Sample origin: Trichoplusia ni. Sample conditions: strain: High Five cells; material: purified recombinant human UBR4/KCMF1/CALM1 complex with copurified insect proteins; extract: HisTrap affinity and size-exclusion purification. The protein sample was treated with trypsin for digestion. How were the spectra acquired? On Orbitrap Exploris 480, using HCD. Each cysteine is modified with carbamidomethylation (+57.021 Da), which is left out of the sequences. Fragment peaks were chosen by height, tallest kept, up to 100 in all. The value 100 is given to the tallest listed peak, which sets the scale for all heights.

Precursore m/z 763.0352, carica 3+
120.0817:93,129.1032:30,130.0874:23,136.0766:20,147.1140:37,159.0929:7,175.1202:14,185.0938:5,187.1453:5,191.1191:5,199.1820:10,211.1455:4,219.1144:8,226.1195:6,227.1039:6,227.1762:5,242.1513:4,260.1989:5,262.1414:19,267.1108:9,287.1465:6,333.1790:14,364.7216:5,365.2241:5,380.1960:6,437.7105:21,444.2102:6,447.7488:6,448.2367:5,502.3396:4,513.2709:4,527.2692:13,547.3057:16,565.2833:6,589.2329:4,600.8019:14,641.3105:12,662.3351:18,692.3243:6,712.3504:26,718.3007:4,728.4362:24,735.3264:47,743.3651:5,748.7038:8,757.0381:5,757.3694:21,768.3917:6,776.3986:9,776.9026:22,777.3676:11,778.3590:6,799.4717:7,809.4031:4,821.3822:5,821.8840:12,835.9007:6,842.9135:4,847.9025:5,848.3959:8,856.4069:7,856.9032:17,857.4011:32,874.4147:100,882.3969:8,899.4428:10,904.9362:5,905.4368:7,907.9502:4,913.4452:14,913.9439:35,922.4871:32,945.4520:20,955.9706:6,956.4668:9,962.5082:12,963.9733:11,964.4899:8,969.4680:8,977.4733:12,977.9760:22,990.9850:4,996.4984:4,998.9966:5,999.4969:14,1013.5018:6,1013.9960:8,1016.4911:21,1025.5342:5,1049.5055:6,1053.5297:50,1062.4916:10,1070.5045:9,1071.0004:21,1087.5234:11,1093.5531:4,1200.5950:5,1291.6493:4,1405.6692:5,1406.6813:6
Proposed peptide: ASTMHLAPLMFAAAPDDVCLR (prob. 0.90)
PTMs: only the fixed ones
Chemical formula: C99H159N27O29S3
Calculated monoisotopic mass: 2286.0959 Da
Precursor error: -5.3 ppm
Backbone bonds with an ion: 14 of 20
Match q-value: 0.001
Protein: Neurobeachin isoform X1 (LOC113502961, A0A7E5WIJ5)
Residues whose order the peaks leave open: A1-L6, C19-L20
Peak assignments:
F immonium 120.0817
y1 175.1202
internal FA-CO 191.1191
internal PL 211.1455
internal FA 219.1144
y7²⁺ 437.7105
y3 448.2367
b10²⁺ 527.2692
y4 547.3057
b11²⁺ 600.8019
b6 641.3105
y5 662.3351
b7 712.3504
prec-H2O³⁺ 757.0381
prec-NH3³⁺ 757.3694
y6 777.3676
b8 809.4031
y7-H2O 856.4069
y7 874.4147
b9 922.4871
y8 945.4520
y9 1016.4911
a10 1025.5342
b10 1053.5297
y10-NH3 1070.5045
y10 1087.5234
b11 1200.5950